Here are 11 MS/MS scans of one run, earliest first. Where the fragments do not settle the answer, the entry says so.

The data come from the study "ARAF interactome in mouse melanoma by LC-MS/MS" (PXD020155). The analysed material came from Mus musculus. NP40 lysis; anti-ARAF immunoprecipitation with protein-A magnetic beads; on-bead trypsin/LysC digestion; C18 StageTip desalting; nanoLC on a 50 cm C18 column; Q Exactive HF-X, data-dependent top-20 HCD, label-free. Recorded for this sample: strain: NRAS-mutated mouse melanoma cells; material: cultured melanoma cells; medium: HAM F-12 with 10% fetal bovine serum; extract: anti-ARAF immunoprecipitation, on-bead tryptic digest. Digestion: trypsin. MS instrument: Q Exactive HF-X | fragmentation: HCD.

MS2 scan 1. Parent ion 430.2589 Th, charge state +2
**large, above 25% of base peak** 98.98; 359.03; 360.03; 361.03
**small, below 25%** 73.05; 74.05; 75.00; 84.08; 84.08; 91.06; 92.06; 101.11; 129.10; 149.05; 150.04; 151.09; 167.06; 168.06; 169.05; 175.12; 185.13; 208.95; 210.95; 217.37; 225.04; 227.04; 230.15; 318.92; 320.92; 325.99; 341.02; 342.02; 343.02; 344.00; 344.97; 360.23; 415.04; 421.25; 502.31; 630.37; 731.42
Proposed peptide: KTGAAAGKR
Match confidence: 90%
Annotated peaks:
y1: 175.12
y3: 360.23
y5: 502.31
y7: 630.37
y8: 731.42
b2: 230.15
a1: 101.11
parent-H2O++: 421.25
Imm-K-NH3: 84.08

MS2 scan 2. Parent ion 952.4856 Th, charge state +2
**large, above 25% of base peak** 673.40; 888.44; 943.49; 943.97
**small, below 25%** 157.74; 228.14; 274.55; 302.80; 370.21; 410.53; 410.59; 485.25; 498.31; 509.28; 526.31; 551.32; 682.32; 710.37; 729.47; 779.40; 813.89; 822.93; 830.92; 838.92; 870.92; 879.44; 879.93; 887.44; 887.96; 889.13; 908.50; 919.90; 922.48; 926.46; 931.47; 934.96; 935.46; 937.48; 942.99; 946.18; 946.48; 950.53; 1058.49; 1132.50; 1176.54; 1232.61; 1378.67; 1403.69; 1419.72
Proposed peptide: INAARPGGGRPGWEHSNK
Match confidence: 90%
Annotated peaks:
y4: 485.25
y13: 1378.67
y16++: 838.92
b2: 228.14
b4: 370.21
b5: 526.31
b10: 950.53
b14: 1419.72
b14++: 710.37
b17++: 879.44
y17-NH3++: 887.44
b5-NH3: 509.28
b16-NH3++: 813.89
b17-NH3++: 870.92
parent-H2O++: 943.49
parent-NH3++: 943.97

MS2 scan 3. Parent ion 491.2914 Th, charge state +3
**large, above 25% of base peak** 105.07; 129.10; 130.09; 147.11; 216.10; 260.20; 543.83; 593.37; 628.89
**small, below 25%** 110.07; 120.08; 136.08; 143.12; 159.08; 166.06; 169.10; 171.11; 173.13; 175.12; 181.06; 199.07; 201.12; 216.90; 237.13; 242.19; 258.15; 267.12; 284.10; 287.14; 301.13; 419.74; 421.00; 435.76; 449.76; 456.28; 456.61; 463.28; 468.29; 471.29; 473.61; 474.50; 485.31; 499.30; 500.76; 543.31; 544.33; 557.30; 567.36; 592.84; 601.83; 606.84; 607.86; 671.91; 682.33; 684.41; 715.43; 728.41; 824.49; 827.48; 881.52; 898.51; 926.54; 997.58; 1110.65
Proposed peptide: SQAVKDRAGSIVLK
Match confidence: 99%
Annotated peaks:
y1: 147.11
y2: 260.20
y10++: 543.83
y11++: 593.37
y12++: 628.89
b2: 216.10
b3: 287.14
b10++: 500.76
b11++: 557.30
b12++: 606.84
y1-H2O: 129.10
y1-NH3: 130.09
y2-H2O: 242.19
y13-NH3++: 684.41
b2-NH3: 199.07
int(AV-CO): 143.12
int(AV): 171.11
int(SI-CO): 173.13
int(SI): 201.12
int(GSI): 258.15
int(VKDR): 499.30

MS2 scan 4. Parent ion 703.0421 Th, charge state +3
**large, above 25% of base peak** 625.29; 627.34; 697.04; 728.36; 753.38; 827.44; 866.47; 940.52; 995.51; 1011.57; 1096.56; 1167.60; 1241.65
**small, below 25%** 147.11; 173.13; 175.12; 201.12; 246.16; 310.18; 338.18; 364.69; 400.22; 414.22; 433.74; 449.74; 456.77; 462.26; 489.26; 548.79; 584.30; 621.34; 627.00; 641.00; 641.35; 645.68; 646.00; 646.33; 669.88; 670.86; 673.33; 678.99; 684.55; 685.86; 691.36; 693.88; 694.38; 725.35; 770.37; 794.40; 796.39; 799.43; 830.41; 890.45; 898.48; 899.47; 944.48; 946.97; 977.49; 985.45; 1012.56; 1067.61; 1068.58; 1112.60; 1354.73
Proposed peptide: LDSQRGAVIATELKNNSYK
Match confidence: 99%
Annotated peaks:
y1: 147.11
y2: 310.18
y5: 625.29
y6: 753.38
y7: 866.47
y7++: 433.74
y8: 995.51
y9: 1096.56
y9++: 548.79
y10: 1167.60
y10++: 584.30
y17+++: 627.00
b7: 728.36
b7++: 364.69
b8: 827.44
b8++: 414.22
b9: 940.52
b10: 1011.57
b11: 1112.60
b12: 1241.65
b12++: 621.34
b13: 1354.73
b17++: 899.47
y8-H2O: 977.49
y8-H2O++: 489.26
a2: 201.12
parent-H2O+++: 697.04
y17+++ isotope: 627.34

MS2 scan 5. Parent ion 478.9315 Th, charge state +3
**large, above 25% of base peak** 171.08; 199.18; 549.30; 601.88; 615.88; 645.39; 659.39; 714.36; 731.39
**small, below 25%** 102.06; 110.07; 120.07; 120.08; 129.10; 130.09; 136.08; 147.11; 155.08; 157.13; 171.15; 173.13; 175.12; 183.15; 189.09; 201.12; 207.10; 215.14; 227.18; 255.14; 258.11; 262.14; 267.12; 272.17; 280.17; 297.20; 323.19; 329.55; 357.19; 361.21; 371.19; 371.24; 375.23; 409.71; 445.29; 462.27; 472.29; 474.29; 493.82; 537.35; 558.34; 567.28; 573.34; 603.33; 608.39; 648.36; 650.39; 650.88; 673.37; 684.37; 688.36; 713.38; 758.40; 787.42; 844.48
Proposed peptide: AQRFGLNVSSISR
Match confidence: 90%
Annotated peaks:
y1: 175.12
y3: 375.23
y4: 462.27
y5: 549.30
y6: 648.36
b6: 673.37
b7: 787.42
Imm-F: 120.08

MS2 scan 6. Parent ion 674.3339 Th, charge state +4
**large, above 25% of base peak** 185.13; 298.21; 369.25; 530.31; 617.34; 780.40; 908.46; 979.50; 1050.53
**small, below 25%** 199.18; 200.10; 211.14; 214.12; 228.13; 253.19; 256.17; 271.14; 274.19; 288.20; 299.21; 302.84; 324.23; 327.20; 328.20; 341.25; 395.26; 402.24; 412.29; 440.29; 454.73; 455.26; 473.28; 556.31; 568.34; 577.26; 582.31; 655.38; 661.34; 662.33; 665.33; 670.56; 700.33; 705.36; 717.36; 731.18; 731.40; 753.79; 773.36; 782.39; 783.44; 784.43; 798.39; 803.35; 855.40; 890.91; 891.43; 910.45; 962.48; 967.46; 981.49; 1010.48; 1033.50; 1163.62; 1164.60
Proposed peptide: KENALVQMADGSQAQLAM(ox)SHLNGHK
Match confidence: 90%
Annotated peaks:
y9: 1010.48
y16++: 855.40
y17++: 890.91
b5: 556.31
b6: 655.38
b7: 783.44
y13-NH3++: 717.36

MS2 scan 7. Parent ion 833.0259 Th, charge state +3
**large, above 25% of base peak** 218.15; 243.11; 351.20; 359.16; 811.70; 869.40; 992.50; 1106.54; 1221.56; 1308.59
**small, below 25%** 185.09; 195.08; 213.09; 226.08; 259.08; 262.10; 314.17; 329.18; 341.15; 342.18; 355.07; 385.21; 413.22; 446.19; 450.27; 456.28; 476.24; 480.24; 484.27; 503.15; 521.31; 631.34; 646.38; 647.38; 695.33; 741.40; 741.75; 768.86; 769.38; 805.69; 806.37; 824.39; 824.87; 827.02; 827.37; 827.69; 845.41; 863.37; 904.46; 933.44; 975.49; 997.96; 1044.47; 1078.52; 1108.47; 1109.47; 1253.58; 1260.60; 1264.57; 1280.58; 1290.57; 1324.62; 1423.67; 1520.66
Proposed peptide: (pyro)-QM(ox)EDEKNSFREQLEEEEEAK
Match confidence: 90%
Annotated peaks:
y2: 218.15
y4: 476.24
y7: 863.37
y11++: 695.33
y12++: 768.86
y14++: 869.40
y15++: 933.44
y16++: 997.96
b2: 259.08
b4: 503.15
y3-H2O: 329.18
y6-NH3++: 359.16
b2-CH4SO: 195.08
parent-CH4SO+++: 811.70
parent-H2O+++: 827.02

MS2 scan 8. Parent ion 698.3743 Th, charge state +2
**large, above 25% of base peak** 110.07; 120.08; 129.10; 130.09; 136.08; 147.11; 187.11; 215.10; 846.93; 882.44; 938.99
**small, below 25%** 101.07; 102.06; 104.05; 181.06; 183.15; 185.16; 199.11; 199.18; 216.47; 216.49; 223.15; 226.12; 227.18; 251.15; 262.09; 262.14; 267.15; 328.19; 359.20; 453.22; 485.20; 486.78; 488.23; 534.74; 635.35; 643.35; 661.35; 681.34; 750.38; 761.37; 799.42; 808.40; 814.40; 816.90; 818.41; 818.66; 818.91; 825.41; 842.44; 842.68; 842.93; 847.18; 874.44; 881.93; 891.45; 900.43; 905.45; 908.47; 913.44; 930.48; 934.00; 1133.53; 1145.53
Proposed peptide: FFETRVAGPPFK
Match confidence: 90%
Annotated peaks:
y1: 147.11
y9++: 486.78
b5: 681.34
b8: 908.47
y1-H2O: 129.10
y1-NH3: 130.09
b8-NH3: 891.45
a2: 267.15
Imm-E: 102.06
Imm-F: 120.08

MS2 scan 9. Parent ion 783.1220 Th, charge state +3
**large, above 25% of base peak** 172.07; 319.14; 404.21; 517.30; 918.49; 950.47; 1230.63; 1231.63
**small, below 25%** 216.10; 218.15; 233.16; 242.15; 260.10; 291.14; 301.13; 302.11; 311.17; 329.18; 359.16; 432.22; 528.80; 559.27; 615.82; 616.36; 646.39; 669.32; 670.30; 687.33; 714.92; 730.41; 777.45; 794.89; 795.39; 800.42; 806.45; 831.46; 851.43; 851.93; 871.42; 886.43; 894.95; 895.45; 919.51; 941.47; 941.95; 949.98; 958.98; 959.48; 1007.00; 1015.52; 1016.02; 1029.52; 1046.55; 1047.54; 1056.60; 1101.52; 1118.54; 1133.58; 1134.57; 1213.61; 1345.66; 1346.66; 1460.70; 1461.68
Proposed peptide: RRELLPLIYHHLLQAGYVR
Match confidence: 60%
Annotated peaks:
y7: 806.45
y9: 1056.60
y9++: 528.80
b10++: 646.39
b11++: 714.92
parent-NH3+++: 777.45

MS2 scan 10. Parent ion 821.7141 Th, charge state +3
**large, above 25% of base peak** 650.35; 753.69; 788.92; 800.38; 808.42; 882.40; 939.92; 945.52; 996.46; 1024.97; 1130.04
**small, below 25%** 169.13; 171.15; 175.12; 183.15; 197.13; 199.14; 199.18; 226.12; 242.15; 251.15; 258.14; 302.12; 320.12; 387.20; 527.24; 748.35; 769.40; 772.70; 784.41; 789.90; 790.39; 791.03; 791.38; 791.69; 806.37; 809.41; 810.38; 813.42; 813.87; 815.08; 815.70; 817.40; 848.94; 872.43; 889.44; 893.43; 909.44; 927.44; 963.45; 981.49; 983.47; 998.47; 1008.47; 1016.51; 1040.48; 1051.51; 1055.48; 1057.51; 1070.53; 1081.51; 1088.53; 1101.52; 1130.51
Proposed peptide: M(ox)GPLGLDHMASSIERMGQTMER
Match confidence: 99%
Annotated peaks:
y1: 175.12
y8: 1008.47
y13++: 748.35
y14++: 813.87
y15++: 882.40
y16++: 939.92
y17++: 996.46
y18++: 1024.97
y19++: 1081.51
y20++: 1130.04
y20+++: 753.69
y21+++: 772.70
b3: 302.12
b15++: 806.37
parent-H2O+++: 815.70

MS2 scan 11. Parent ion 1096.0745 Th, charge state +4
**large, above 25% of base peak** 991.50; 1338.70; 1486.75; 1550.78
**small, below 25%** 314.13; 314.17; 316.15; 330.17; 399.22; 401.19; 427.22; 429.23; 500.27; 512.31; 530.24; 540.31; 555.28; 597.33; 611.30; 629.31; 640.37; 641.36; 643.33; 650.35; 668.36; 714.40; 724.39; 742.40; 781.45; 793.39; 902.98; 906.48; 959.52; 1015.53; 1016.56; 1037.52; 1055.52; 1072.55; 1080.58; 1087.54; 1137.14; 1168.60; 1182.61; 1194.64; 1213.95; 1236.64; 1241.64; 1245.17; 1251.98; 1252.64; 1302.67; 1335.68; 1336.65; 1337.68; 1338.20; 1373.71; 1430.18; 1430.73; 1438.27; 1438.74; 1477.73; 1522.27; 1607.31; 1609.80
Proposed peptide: VTDLAELPSEILGAPEAADTDLEILTFETKNPTELAERLR
Match confidence: 99%
Annotated peaks:
y12++: 714.40
y15++: 902.98
y16++: 959.52
y18++: 1080.58
y19++: 1137.14
y20++: 1194.64
y21++: 1245.17
y22++: 1302.67
y23++: 1338.20
y24++: 1373.71
y26++: 1486.75
y26+++: 991.50
y27++: 1522.27
y28++: 1550.78
y29++: 1607.31
y33+++: 1213.95
b3: 316.15
b4: 429.23
b5: 500.27
b6: 629.31
b7: 742.40
b10: 1055.52
b11: 1168.60
b13: 1338.70
y21-NH3++: 1236.64
b6-H2O: 611.30
b7-H2O: 724.39
b10-H2O: 1037.52
int(PSE): 314.13
int(LAE): 314.17
int(TDL): 330.17
int(ELPS): 427.22
int(PSEILG): 597.33